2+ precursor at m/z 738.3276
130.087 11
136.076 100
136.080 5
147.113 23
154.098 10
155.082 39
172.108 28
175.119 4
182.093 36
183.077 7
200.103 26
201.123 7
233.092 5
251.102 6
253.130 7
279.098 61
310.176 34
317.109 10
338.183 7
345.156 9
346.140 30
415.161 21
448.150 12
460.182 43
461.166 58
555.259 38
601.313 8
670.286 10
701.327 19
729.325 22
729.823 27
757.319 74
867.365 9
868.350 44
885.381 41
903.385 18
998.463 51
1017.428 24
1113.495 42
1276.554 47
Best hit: QAYDLQSDNMYK - high
Modified residues: none | Error: +0.5 ppm | Intensity explained: 89% | Bonds covered: 9 of 11 | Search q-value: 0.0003 | Protein match: Nebulin (Neb, A0A571BF58) | Location: 2883-2894 | Taxon: Mus musculus | Observed mass: 1474.641 Da | Stretches of unproven order: Q1-A2, N9-M10
What each peak is: 130.087 (y(1)-17), 136.076 (immonium Y), 147.113 (y(1)), 172.108 (a(2)), 182.093 (b(2)-18), 183.077 (b(2)-17), 200.103 (b(2)), 251.102 (internal YD-28), 279.098 (internal YD), 310.176 (y(2)), 317.109 (internal SDN), 345.156 (b(3)-18), 346.140 (b(3)-17), 448.150 (internal SDNM), 460.182 (b(4)-18), 461.166 (b(4)-17), 555.259 (y(4)), 670.286 (y(5)), 701.327 (b(6)-18), 729.325 (p-18^2+), 729.823 (p-18^2+ iso1), 757.319 (y(6)), 867.365 (y(7)-18), 868.350 (y(7)-17), 885.381 (y(7)), 903.385 (b(8)-18), 998.463 (y(8)), 1017.428 (b(9)-18), 1113.495 (y(9)), 1276.554 (y(10))

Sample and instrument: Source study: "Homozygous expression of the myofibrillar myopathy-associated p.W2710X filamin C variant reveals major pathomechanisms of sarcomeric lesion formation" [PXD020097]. In terms of species, the sample is from Mus musculus. Experimental condition: material: soleus muscle fiber sarcoplasm, laser-microdissected; extract: tryptic digest. Enzyme: trypsin. Instrument used: Q Exactive.